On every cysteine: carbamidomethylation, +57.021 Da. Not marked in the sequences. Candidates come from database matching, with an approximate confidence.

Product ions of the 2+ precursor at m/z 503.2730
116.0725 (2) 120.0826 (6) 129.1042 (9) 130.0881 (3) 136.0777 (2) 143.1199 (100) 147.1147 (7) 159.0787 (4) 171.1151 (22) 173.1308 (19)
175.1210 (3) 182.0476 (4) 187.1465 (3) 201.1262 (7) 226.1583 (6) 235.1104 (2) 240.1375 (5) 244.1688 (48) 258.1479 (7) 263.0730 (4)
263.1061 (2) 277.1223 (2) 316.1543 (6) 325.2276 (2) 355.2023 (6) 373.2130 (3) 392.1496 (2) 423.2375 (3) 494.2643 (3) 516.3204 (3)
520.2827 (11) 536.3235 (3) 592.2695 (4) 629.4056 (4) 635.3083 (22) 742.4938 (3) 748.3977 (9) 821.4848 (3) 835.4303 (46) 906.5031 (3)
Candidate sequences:
1. GISLDFEPK (confident)
Explained intensity: 88%
Bonds covered: 7 of 8
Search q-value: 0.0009
Protein: Phosphate ABC transporter ATP-binding protein (pstB, A0A2R7ZY39)
Position in protein: 25-33
Taxon: Carnobacterium divergens
Neutral mass: 1004.531 Da
Residues whose order the peaks leave open: G1-I2
Explained peaks:
- y1, 147.1147
- y2, 244.1688
- y3, 373.2130
- y4, 520.2827
- y5, 635.3083
- y6, 748.3977
- y7, 835.4303
- b2, 171.1151
- b3, 258.1479
- y1-18, 129.1042
- y1-17, 130.0881
- y2-18, 226.1583
- y3-18, 355.2023
- b3-18, 240.1375
- a2, 143.1199
- precursor-18(2+), 494.2643
- int IS-28, 173.1308
- int IS, 201.1262
- int DF-28, 235.1104
- int DF, 263.1061
- int FE, 277.1223
- int SLD, 316.1543
- int DFE, 392.1496
- immonium F, 120.0826

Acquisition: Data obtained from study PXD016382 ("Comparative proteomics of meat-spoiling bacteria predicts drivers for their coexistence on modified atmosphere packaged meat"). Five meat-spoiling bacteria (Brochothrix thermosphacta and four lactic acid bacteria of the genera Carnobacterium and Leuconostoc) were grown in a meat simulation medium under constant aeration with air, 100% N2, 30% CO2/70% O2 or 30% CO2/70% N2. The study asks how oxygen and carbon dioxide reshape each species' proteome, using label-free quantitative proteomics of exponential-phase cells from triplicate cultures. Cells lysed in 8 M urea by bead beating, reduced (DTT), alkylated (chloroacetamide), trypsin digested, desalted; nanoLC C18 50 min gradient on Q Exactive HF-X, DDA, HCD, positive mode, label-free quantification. Sample conditions: material: bacterial cells; medium: meat simulation medium; time: exponential growth phase. Proteins were digested with trypsin. Acquisition: HCD on Q Exactive HF-X.